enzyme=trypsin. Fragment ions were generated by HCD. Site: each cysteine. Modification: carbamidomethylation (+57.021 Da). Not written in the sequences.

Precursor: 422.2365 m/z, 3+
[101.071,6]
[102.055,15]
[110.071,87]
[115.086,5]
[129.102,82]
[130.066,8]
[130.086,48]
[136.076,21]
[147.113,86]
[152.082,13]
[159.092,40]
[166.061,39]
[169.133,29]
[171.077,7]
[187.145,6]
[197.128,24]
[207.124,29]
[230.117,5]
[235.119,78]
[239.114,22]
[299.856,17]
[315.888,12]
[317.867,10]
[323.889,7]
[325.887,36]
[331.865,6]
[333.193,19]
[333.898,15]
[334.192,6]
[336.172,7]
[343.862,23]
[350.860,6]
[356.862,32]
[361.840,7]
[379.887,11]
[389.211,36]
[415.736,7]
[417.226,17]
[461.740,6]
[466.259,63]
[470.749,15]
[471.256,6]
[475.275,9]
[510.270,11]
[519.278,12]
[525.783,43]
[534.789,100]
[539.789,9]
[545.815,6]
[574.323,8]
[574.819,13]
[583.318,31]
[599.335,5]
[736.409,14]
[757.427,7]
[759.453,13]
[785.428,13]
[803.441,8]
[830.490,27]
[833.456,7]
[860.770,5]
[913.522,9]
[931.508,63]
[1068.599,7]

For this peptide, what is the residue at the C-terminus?
Lysine (K)

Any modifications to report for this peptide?
None.

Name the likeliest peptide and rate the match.
VPHTAQRAAWK
Match probability: 99%
Competing matches: nothing close

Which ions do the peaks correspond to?
534.789 → y9^2+
110.071 → H immonium
147.113 → y1
129.102 → y1-H2O
235.119 → internal PH
466.259 → y8^2+
931.508 → y8
130.086 → y1-NH3
525.783 → y9-H2O^2+
159.092 → W immonium
389.211 → y10^3+
356.862 → y9^3+
583.318 → y10^2+
169.133 → a2
207.124 → internal PH-CO
197.128 → b2
239.114 → internal HT
333.193 → y2
417.226 → b4-H2O
415.736 → y7^2+
101.071 → Q immonium
334.192 → b3